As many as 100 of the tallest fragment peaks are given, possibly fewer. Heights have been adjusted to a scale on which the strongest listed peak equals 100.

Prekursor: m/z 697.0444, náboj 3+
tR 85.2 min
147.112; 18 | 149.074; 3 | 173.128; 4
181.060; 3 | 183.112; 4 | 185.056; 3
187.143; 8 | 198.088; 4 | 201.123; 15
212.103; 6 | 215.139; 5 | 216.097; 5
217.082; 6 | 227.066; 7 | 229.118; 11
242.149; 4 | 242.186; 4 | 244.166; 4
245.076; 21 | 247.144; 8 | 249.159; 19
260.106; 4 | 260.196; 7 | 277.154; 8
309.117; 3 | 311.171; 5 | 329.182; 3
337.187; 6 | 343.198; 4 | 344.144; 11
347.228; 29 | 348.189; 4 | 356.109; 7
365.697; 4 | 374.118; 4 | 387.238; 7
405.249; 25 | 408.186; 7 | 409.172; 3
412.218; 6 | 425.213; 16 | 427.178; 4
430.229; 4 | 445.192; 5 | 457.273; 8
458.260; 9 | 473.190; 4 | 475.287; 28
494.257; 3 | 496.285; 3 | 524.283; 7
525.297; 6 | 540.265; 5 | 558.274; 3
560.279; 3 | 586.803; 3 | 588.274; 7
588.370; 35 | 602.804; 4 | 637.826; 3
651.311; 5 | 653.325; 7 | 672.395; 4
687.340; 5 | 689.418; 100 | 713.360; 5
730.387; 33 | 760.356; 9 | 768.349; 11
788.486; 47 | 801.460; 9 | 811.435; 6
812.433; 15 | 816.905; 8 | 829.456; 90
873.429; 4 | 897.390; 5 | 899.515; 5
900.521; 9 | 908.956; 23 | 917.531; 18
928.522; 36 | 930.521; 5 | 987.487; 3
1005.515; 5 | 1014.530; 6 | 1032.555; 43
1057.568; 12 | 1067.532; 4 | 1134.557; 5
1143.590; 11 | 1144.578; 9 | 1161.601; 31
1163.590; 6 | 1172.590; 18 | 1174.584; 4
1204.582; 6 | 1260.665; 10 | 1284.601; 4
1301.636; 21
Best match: KLYPNGGVVEDEVTLQSIK
Reliability: 99%
Formula: C93H153N23O31 | Precursor error: +0.5 ppm | Share of listed intensity explained: 80% | From protein: DNA-directed RNA polymerase subunit beta (rpoB, A0ABM5M3Q1) | Location: 330-348
Matched peaks:
y1 147.112
internal VT-CO 173.128
internal VT-H2O 183.112
internal TL-CO 187.143
internal QS-H2O 198.088
internal VT 201.123
internal PN 212.103
internal TL 215.139
internal QS 216.097
internal ED-CO 217.082
internal ED-H2O 227.066
internal VE 229.118
internal LQ 242.149
b2 242.186
internal ED 245.076
internal LY-CO 249.159
y2 260.196
internal LY 277.154
internal LQS-H2O 311.171
internal LQS 329.182
b6++ 337.187
internal TLQ 343.198
internal VED 344.144
y3 347.228
internal EDE-H2O 356.109
b7++ 365.697
internal EDE 374.118
b3-H2O 387.238
b3 405.249
internal PNGGV 425.213
internal TLQS 430.229
internal DEVT 445.192
y4-H2O 457.273
y4-NH3 458.260
internal VEDE 473.190
y4 475.287
internal PNGGVV 524.283
b11++ 586.803
y5 588.370
y6-NH3 672.395
y6 689.418
b7-NH3 713.360
b7 730.387
y7 788.486
a8 801.460
b8-NH3 812.433
b8 829.456
y8-H2O 899.515
y8 917.531
b9 928.522
y9 1032.555
b10 1057.568
y10-H2O 1143.590
y10-NH3 1144.578
y10 1161.601
b11 1172.590
y11 1260.665
b12-NH3 1284.601
b12 1301.636

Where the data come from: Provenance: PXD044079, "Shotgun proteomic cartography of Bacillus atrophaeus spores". The sample analysed here came from Bacillus atrophaeus ATCC 9372. Sample details: strain: ATCC 9372; material: spores; extract: SDS-PAGE single band, trypsin digest. Peptides were produced with trypsin as the protease. Instrument of acquisition: Q Exactive HF.